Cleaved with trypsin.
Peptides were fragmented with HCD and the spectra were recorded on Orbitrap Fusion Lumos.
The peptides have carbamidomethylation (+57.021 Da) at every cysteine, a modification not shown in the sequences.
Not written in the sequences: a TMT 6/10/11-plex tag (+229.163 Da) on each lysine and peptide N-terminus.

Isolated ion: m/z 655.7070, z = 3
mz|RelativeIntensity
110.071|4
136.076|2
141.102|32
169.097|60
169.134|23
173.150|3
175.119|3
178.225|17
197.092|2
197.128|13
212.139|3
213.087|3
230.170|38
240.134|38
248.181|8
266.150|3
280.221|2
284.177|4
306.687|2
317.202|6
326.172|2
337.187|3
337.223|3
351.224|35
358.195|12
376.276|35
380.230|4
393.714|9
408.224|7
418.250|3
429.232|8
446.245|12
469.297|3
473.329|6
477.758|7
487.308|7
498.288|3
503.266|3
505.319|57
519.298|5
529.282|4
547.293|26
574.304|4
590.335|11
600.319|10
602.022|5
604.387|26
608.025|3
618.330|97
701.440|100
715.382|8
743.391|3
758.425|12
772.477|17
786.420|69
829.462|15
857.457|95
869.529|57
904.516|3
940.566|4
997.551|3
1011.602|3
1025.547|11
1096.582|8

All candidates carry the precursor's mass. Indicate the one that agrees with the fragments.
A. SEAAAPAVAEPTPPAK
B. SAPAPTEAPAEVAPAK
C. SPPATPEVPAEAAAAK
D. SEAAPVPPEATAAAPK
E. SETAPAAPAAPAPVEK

Answer: E

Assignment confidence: 99%
Fragment ions: 701.44 is y4; 618.33 is b4; 857.46 is b7; 786.42 is b6; 169.10 is internal AP; 505.32 is y2; 869.53 is y6; 230.17 is tag ion; 240.13 is internal APA; 376.28 is y1; 351.22 is y4^2; 141.10 is internal AP-CO; 604.39 is y3; 547.29 is b3; 169.13 is internal PV-CO; 772.48 is y5; 829.46 is a7; 197.13 is internal PV; 446.25 is b2; 758.43 is a6; 1025.55 is b9; 590.34 is a4; 600.32 is b4-H2O; 715.38 is b5; 1096.58 is b10; 408.22 is internal PAAPA; 487.31 is y2-H2O; 317.20 is b1; 519.30 is a3; 529.28 is b3-H2O; 940.57 is y7; 266.15 is internal PAP; 997.55 is a9; 1011.60 is y8; 337.19 is internal PAAP; 418.25 is a2; 326.17 is internal PVE